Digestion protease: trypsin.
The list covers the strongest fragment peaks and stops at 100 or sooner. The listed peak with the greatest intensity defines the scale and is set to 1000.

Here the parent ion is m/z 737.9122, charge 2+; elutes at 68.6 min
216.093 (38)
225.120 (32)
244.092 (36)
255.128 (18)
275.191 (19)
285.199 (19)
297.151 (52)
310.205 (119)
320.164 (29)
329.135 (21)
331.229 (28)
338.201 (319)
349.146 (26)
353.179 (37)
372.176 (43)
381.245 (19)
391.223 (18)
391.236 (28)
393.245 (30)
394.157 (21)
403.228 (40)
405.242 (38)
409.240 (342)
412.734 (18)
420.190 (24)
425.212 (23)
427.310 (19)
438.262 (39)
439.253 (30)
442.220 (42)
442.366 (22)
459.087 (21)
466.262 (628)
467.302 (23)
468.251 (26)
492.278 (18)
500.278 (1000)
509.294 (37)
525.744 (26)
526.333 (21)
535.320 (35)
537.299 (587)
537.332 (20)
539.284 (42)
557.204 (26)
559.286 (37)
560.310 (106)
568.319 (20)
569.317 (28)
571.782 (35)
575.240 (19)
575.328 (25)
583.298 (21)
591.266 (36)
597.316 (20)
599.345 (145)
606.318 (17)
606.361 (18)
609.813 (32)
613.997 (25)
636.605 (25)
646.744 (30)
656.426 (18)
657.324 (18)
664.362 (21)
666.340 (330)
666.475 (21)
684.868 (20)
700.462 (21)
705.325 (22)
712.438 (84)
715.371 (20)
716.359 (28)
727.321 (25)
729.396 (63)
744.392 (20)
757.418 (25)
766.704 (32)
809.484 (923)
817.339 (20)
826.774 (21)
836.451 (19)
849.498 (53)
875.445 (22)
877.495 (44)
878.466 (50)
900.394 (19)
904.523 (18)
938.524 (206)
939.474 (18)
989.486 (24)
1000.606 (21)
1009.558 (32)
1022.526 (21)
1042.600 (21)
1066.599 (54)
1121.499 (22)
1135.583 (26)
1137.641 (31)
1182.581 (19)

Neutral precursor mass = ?
M = (m/z − 1.00728) × 2 = 1473.810 Da.

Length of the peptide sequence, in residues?
Length: 16 residues.

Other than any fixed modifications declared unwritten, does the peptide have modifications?
Yes (cyclisation to pyroglutamate on the N-terminus).

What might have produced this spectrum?
[-17.0265]-QLIAGAEPLVPGAAGK - 99%

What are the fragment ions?
403.228 = y5, 500.278 = y6, 599.345 = y7, 712.438 = y8, 809.484 = y9, 405.242 = y9++, 938.524 = y10, 1009.558 = y11, 1066.599 = y12, 1137.641 = y13, 569.317 = y13++, 225.120 = b2, 338.201 = b3, 409.240 = b4, 466.262 = b5, 537.299 = b6, 666.340 = b7, 560.310 = y13-H2O++, 391.236 = b4-H2O, 310.205 = a3, 381.245 = a4, 729.396 = precursor-NH3++, 297.151 = int(PGAA), 439.253 = int(EPLV), 535.320 = int(PLVPGA)